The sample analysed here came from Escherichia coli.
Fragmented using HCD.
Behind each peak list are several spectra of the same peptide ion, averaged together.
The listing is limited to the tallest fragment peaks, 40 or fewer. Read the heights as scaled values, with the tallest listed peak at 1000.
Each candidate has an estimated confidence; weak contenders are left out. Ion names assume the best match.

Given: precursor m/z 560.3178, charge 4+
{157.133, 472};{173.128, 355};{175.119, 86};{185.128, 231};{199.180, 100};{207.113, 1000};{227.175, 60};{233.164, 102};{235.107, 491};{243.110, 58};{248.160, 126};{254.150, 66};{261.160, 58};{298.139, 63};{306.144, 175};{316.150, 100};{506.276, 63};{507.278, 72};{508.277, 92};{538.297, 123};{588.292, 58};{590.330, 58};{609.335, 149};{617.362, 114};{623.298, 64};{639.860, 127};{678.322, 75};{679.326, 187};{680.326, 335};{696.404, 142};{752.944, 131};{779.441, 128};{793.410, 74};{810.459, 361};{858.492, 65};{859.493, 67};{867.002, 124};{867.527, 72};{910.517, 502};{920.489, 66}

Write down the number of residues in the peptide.
20 residues long.

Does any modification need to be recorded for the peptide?
No, none.

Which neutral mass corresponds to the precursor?
2237.242 Da, obtained as 4 × (m/z − 1.00728).

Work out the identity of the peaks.
157.133 AL-CO internal, 185.128 AL internal, 199.180 LL-CO internal, 207.113 a2, 227.175 LL internal, 235.107 b2, 243.110 NAG internal, 248.160 y2, 298.139 SID-H2O internal, 306.144 b3, 316.150 SID internal, 590.330 y10++, 639.860 y11++, 696.404 y12++, 752.944 y13++, 810.459 y14++, 858.492 y15-NH3++, 867.002 y15++, 910.517 y16++

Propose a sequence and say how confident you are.
AYALSIDLLVERYKNAGITK
Confidence: 99%